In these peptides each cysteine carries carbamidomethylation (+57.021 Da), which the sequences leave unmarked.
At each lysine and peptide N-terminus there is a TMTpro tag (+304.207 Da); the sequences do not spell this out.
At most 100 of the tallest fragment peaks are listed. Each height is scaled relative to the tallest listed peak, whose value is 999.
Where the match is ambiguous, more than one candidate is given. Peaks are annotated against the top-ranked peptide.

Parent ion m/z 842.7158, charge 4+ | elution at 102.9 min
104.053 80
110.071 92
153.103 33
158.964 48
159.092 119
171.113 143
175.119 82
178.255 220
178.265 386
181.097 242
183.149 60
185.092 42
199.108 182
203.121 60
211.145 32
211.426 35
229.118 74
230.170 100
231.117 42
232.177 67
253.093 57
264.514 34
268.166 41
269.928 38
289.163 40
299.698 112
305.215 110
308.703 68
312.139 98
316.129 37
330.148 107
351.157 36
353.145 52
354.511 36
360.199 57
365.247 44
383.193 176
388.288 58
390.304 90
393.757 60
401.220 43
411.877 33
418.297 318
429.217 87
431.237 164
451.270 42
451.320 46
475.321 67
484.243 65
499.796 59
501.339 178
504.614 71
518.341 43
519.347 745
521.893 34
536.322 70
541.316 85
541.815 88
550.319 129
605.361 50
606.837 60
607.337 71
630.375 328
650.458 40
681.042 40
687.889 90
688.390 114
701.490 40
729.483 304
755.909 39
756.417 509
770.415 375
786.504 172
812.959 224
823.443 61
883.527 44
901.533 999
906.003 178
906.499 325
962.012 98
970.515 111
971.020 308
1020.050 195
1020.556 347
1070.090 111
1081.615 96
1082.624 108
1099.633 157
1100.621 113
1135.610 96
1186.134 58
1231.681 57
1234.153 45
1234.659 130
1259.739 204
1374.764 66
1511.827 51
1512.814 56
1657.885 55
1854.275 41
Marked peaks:
y1 175.12
y2 289.16
y3 360.20
y4 431.24
y7 770.42
y9 1259.74
y9^2 630.38
y10 1374.76
y10^2 687.89
y11 1511.83
y11^2 756.42
y11^3 504.61
y12^2 812.96
y13^2 906.00
y14^2 970.52
y15^2 1020.05
y19^2 1234.15
b1 418.30
b2 519.35
b4 729.48
b5 786.50
b6 901.53
b8 1099.63
y14-17^2 962.01
b2-18 501.34
b6-18 883.53
b8-18 1081.62
a1 390.30
a4 701.49
int IG 171.11
int TP-18 181.10
int PI-28 183.15
int TP 199.11
int MV-28 203.12
int PI 211.15
int VE 229.12
int MV 231.12
int HD 253.09
int PIG 268.17
int PTM-18 312.14
int EW 316.13
int PTM 330.15
int PIGD 383.19
int EWL 429.22
int DGK 605.36
M immonium 104.05
H immonium 110.07
W immonium 159.09
whole tag 305.22
y10^2 13C 688.39
y13^2 13C 906.50
y15^2 13C 1020.56
b8-18 13C 1082.62
Top candidate: LTPIGDPTMVVEWLHDGKPLEAANR, high
Modified residues: only the fixed ones
Chemical formula: C139[13C]14H245N35[15N]4O43S
Mass error: +2.5 ppm
Matched intensity: 71%
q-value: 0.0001
From protein: Titin (Ttn, A2ASS6)

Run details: The sample originates from Mus musculus. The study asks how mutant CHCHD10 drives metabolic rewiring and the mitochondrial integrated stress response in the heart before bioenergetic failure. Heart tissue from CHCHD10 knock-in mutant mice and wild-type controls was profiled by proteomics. The digest was prepared with trypsin. Which instrument and fragmentation? Orbitrap Fusion Lumos and HCD.